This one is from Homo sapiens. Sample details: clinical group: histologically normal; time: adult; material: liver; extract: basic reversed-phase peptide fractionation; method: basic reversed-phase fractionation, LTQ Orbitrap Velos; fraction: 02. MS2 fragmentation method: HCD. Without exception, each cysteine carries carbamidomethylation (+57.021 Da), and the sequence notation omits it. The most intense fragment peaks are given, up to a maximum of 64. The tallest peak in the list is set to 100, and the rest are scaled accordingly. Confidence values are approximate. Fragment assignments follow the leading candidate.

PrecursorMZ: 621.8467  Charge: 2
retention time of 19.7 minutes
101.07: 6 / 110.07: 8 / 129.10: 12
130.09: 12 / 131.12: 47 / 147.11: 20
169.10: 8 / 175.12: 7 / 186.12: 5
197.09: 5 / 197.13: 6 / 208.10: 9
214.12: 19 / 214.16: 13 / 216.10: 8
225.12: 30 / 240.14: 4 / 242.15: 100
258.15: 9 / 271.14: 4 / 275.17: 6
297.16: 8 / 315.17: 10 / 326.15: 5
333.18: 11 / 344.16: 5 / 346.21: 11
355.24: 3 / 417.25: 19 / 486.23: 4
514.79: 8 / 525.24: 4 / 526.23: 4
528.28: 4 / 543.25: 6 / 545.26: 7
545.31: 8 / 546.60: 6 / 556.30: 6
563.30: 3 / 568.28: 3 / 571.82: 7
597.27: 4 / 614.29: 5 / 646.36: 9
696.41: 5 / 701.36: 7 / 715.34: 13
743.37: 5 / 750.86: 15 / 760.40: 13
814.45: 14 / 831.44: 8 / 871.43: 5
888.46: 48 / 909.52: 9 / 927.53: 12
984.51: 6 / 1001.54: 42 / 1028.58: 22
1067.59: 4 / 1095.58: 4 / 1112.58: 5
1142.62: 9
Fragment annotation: 101.07 = immonium Q; 129.10 = y1-H2O; 130.09 = y1-NH3; 147.11 = y1; 214.16 = a2; 216.10 = int(NT); 225.12 = b2-NH3; 242.15 = b2; 258.15 = y2-NH3; 271.14 = int(QAA); 275.17 = y2; 315.17 = y6-NH3++; 326.15 = int(NTQ-H2O); 344.16 = int(NTQ); 346.21 = y3; 355.24 = b3; 417.25 = y4; 528.28 = y5-NH3; 545.31 = y5; 556.30 = y11-H2O++; 646.36 = y6; 743.37 = y7-NH3; 760.40 = y7; 831.44 = y8; 871.43 = y9-NH3; 888.46 = y9; 984.51 = y10-NH3; 1001.54 = y10; 1112.58 = y11-NH3
Interpretation: LQIGANTQAAQK - 0.99
Modified residues: none | Theoretical neutral mass: 1241.6728 Da | Matched intensity: 58% | Source protein: Liver carboxylesterase 1 (CES1, P23141) | Protein's organism: Homo sapiens